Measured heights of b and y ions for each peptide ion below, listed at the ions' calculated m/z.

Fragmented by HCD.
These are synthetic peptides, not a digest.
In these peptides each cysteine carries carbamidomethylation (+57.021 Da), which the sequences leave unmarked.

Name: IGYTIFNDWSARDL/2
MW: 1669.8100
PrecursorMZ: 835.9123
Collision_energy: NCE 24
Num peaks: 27
171.113 50 b2+
247.129 20 y2+
334.176 150 b3+
403.230 140 y3+
435.224 350 b4+
474.267 140 y4+
548.308 170 b5+
561.299 290 y5+
618.804 20 y10++
669.328 40 y11++
695.376 70 b6+
712.852 120 b12++
747.378 240 y6+
750.859 140 y12++
770.365 160 b13++
779.370 60 y13++
809.419 30 b7+
862.405 210 y7+
924.446 70 b8+
976.448 430 y8+
1110.526 30 b9+
1123.517 999 y9+
1197.557 10 b10+
1236.601 290 y10+
1337.648 230 y11+
1500.712 20 y12+
1557.733 60 y13+

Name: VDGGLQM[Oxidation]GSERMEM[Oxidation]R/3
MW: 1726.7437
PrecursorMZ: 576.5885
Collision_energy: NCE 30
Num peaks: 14
175.119 62 y1+
215.103 333 b2+
272.124 42 b3+
322.154 83 y2+
329.146 42 b4+
506.221 146 y8++
579.739 219 y9++
643.768 437 y10++
700.310 114 y11++
728.821 125 y12++
738.339 10 y5+
757.331 999 y13++
774.345 104 b8+
814.845 978 y14++

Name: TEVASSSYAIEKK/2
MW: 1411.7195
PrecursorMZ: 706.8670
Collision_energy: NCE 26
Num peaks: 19
147.113 37 y1+
231.098 999 b2+
275.208 148 y2+
330.166 481 b3+
401.203 185 b4+
404.250 111 y3+
488.235 37 b5+
506.769 37 y9++
517.334 74 y4+
542.288 111 y10++
588.372 74 y5+
591.822 740 y11++
656.343 74 y12++
751.435 74 y6+
838.467 148 y7+
925.499 259 y8+
1012.531 555 y9+
1083.568 666 y10+
1182.636 370 y11+

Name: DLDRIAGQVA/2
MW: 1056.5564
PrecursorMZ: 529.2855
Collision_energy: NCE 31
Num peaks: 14
189.123 270 y2+
229.118 90 b2+
342.687 20 b6++
371.198 40 b7++
374.203 10 y4+
435.227 90 b8++
484.762 40 b9++
500.246 60 b4+
613.330 100 b5+
684.367 250 b6+
741.389 130 b7+
829.453 50 y8+
869.448 999 b8+
968.516 30 b9+

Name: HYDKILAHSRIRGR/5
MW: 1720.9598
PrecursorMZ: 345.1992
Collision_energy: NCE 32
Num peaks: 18
175.119 110 y1+
232.140 40 y2+
251.166 20 y4++
294.511 200 y7+++
301.130 340 b2+
318.190 400 y8+++
329.171 30 b5++
329.217 20 y5++
355.884 999 y9+++
372.733 80 y6++
393.579 130 y10+++
416.156 140 b3+
436.277 10 y11+++
441.262 150 y7++
476.781 230 y8++
533.323 90 y9++
544.251 60 b4+
589.865 10 y10++

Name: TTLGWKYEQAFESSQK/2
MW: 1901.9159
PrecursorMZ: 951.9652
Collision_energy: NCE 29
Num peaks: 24
147.113 210 y1+
203.103 200 b2+
362.203 270 y3+
373.208 140 b4+
449.235 440 y4+
559.287 120 b5+
578.278 290 y5+
672.825 170 y11++
725.346 250 y6+
765.865 130 y12++
794.376 320 y13++
796.384 230 y7+
850.446 180 b7+
850.918 430 y14++
901.441 210 y15++
924.442 280 y8+
1053.485 360 y9+
1107.547 130 b9+
1178.584 170 b10+
1216.548 999 y10+
1344.643 539 y11+
1454.695 150 b12+
1530.722 110 y12+
1587.744 210 y13+

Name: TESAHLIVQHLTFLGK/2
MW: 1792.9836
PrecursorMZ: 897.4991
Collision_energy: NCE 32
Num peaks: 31
147.113 146 y1+
204.134 439 y2+
231.098 171 b2+
317.218 414 y3+
318.130 97 b3+
389.167 49 b4+
464.287 317 y4+
526.226 755 b5+
558.793 512 b10++
565.334 463 y5+
615.336 292 b11++
639.310 999 b6+
665.859 585 b12++
678.419 244 y6+
703.419 317 y12++
739.394 366 b13++
752.394 512 b7+
782.454 244 y14++
795.936 122 b14++
815.477 219 y7+
824.446 97 b15++
851.462 366 b8+
943.536 244 y8+
979.521 317 b9+
1042.604 536 y9+
1116.580 171 b10+
1155.688 658 y10+
1229.664 146 b11+
1268.772 439 y11+
1330.711 73 b12+
1405.831 146 y12+